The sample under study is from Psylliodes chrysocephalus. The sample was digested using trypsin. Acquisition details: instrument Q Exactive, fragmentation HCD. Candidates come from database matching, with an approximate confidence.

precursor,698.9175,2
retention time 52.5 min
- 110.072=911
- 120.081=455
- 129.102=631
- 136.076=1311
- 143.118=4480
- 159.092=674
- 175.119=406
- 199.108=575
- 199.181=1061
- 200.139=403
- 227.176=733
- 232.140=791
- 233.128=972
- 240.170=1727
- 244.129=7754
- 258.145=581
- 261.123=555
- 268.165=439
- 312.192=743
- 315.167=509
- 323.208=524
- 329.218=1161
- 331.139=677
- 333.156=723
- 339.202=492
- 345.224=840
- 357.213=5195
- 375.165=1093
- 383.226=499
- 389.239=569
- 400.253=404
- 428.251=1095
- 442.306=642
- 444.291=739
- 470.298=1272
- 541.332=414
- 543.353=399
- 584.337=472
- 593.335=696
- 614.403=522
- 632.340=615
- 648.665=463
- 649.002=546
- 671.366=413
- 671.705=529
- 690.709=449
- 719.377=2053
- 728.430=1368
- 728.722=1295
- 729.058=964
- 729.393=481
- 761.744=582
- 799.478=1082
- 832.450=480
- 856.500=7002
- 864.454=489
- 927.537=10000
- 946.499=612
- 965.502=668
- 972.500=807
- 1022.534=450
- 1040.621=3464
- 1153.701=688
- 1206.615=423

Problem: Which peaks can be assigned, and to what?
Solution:
175.119 y1
232.140 y2
345.224 y3
444.291 y4
614.403 y6
799.478 y8
856.500 y9
927.537 y10
1040.621 y11
1153.701 y12
244.129 b3
357.213 b4
470.298 b5
541.332 b6
339.202 b4-H2O
329.218 a4
199.181 int(LI-CO)
227.176 int(LI)

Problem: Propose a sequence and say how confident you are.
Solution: SGVLIAGANAVVLGR (firm, 99%)

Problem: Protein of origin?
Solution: C-1-tetrahydrofolate synthase, cytoplasmic (PSYICH_LOCUS15104, A0A9P0GLG2), residues 189 to 203.

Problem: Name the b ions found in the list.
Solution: b3, b4, b5 and b6.

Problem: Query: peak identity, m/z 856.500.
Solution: m/z: 856.500 | Ion: y9 | Description: the last 9 residues (GANAVVLGR), charge 1+

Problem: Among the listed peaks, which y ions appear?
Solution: y1, y2, y3, y4, y6, y8, y9, y10, y11 and y12.